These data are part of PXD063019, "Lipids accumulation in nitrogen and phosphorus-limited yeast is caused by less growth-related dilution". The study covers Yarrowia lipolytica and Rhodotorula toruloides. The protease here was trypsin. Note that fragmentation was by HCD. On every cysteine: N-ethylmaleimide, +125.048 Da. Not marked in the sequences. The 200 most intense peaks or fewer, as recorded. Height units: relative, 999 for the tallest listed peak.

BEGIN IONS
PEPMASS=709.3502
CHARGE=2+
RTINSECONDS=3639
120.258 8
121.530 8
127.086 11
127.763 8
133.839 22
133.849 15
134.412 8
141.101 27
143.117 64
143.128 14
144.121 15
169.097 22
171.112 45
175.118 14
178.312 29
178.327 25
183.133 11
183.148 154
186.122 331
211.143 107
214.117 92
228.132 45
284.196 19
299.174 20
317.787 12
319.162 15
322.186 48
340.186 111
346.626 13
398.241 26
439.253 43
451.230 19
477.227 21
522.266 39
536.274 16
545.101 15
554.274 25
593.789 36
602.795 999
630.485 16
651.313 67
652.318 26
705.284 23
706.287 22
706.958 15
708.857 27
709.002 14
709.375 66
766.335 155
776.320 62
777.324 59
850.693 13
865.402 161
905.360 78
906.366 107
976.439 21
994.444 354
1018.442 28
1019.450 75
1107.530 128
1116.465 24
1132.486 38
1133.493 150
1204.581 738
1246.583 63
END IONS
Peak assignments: 175.118 y1, 322.186 y2, 451.230 y3, 522.266 y4, 651.313 y5, 766.335 y6, 865.402 y7, 994.444 y8, 1107.530 y9, 554.274 y9 2+, 1204.581 y10, 602.795 y10 2+, 214.117 b2, 976.439 y8-H2O, 593.789 y10-H2O 2+, 536.274 b5-NH3, 186.122 a2, 183.148 internal-PL-CO, 211.143 internal-PL, 340.186 internal-PLE, 439.253 internal-VPLE, 652.318 y5 M+1
Likeliest peptide: NVPLEVDEAEFR
Confidence in the match: secure
Other possibilities: none
Modifications: none | Formula: C62H96N16O22 | Precursor mass error: -1.9 ppm | Bonds covered: 10 of 11 | Measured neutral mass: 1416.686 Da | Residues the ladder does not order: N1-V2
Further peaks fit a co-eluting peptide: AVINLEACGTDGK [z=2] - 171.112 b2, 284.196 b3, 319.162 y3, 398.241 b4, 477.227 y5, 705.284 y6, 776.320 y7, 905.360 y8, 1018.442 y9, 1132.486 y10